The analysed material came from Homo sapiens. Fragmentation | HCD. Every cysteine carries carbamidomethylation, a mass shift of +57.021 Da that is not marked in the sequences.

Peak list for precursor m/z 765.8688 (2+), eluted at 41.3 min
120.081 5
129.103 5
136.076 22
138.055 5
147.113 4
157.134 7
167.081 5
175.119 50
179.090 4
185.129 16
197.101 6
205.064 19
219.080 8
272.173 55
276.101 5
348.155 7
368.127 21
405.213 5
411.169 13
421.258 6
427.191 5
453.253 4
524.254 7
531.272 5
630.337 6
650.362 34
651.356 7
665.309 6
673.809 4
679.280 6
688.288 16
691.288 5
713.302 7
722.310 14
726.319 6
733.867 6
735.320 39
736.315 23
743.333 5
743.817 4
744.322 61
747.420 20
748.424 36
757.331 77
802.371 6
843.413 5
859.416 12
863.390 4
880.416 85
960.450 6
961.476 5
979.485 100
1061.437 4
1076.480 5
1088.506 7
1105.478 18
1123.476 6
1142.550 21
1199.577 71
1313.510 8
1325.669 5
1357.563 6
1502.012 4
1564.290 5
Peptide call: IAM(+15.99)GYVDDTQFVR
Confidence: 99%
Mods: oxidation on M3
Molecular formula: C67H103N17O22S
Error: +3.0 ppm
Intensity explained: 47%
Backbone bonds with an ion: 8 of 12
Species: Homo sapiens
Residues whose order the peaks leave open: I1-A2, T9-Q10, F11-V12
Matched peaks:
175.119,y1
421.258,y3
650.362,y5
880.416,y7
979.485,y8
1142.550,y9
1199.577,y10
673.809,y11++
185.129,b2
863.390,y7-NH3
961.476,y8-H2O
157.134,a2
733.867,precursor-CH4SO++
205.064,internal M(+15.99)G
219.080,internal AM(+15.99)
276.101,internal AM(+15.99)G
368.127,internal M(+15.99)GY
120.081,imm F
136.076,imm Y